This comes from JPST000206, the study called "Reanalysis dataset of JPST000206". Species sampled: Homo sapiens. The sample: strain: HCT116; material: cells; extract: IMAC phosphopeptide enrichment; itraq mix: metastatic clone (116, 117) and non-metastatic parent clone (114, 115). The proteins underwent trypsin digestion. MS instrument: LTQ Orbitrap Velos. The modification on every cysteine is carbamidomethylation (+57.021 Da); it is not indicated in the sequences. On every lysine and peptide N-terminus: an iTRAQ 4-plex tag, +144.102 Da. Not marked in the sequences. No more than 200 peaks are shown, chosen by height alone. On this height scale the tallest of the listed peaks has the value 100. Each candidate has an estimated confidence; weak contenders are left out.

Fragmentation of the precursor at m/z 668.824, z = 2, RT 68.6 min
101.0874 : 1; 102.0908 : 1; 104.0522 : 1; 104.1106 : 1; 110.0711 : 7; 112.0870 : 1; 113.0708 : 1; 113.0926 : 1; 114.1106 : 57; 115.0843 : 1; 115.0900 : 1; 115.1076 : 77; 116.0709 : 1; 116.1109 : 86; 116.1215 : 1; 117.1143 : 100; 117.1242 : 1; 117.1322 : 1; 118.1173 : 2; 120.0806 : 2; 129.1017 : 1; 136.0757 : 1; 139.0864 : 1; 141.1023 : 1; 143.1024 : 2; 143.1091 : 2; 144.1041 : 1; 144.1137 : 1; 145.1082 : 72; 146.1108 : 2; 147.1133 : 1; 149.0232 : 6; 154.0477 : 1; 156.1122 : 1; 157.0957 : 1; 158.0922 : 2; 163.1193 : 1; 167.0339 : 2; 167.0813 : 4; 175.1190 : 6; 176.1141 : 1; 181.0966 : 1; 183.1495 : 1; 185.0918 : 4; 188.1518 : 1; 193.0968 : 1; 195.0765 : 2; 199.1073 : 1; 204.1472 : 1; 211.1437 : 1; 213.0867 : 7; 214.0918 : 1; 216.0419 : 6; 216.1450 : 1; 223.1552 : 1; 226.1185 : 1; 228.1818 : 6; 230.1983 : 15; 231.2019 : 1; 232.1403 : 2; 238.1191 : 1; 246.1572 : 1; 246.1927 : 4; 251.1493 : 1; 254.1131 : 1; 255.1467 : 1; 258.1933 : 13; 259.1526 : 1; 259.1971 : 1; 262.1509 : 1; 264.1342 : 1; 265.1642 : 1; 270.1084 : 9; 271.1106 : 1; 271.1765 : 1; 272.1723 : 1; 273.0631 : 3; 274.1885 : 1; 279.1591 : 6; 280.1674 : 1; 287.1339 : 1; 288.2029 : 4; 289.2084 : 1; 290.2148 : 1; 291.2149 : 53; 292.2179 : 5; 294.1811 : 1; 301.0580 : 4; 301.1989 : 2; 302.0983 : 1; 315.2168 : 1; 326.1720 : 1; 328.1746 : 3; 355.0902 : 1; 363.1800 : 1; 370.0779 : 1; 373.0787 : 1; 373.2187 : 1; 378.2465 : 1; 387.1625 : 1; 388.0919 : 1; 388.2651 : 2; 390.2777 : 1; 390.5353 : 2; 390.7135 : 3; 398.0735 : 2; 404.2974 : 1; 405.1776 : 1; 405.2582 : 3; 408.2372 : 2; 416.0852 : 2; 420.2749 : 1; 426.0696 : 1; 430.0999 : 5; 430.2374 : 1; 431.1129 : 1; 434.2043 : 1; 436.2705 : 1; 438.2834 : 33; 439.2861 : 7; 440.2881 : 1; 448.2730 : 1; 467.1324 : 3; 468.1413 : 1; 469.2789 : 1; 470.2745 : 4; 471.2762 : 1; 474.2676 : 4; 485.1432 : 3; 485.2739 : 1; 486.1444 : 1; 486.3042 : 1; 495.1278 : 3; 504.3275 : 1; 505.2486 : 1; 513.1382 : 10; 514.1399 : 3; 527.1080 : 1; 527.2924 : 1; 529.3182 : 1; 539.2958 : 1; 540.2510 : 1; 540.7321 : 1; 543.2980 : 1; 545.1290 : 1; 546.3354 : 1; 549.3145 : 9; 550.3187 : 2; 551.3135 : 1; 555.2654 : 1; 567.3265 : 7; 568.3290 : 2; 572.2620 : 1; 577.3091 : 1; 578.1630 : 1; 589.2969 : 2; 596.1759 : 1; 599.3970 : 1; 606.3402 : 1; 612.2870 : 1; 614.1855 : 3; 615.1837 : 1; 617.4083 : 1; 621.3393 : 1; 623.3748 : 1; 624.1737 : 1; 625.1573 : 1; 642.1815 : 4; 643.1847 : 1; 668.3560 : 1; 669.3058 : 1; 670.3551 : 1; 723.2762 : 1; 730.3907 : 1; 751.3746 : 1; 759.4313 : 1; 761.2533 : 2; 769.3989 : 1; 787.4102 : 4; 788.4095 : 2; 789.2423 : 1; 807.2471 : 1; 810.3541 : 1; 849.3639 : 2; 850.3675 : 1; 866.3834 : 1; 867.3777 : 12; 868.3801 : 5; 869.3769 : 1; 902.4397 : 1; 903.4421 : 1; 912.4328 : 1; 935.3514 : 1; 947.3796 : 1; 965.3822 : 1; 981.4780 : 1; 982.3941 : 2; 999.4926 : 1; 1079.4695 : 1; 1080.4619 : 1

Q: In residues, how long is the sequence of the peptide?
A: Length: 8 residues.

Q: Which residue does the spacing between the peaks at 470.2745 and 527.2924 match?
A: The two peaks differ by 57.0179; this matches glycine (G), residue mass 57.0215.

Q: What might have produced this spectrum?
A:
* LPDGY[+79.9663]EFK 99%

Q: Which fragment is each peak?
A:
291.21 y1
438.28 y2
567.33 y3
810.35 y4
867.38 y5
982.39 y6
1079.47 y7
258.19 b1
470.27 b3
527.29 b4
274.19 y1-NH3
420.27 y2-H2O
549.31 y3-H2O
849.36 y5-H2O
965.38 y6-NH3
230.20 a1
270.11 int PDG
416.09 int DGY[+79.9663]
430.10 int GY[+79.9663]E
513.14 int PDGY[+79.9663]
545.13 int DGY[+79.9663]E
642.18 int PDGY[+79.9663]E
789.24 int PDGY[+79.9663]EF
120.08 F immonium
136.08 Y immonium
216.04 Y(ph) immonium
145.11 cleaved tag
114.11 reporter
115.11 reporter
116.11 reporter
116.12 reporter
117.11 reporter
118.12 reporter 13C
146.11 cleaved tag 13C
231.20 a1 13C
259.20 b1 13C
271.11 int PDG 13C
292.22 y1 13C
439.29 y2 13C
440.29 y2 13C2
471.28 b3 13C
514.14 int PDGY[+79.9663] 13C
550.32 y3-H2O 13C
551.31 y3-H2O 13C2
568.33 y3 13C
643.18 int PDGY[+79.9663]E 13C
850.37 y5-H2O 13C
868.38 y5 13C
869.38 y5 13C2
1080.46 y7 13C

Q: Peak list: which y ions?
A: y1, y2, y3, y4, y5, y6 and y7.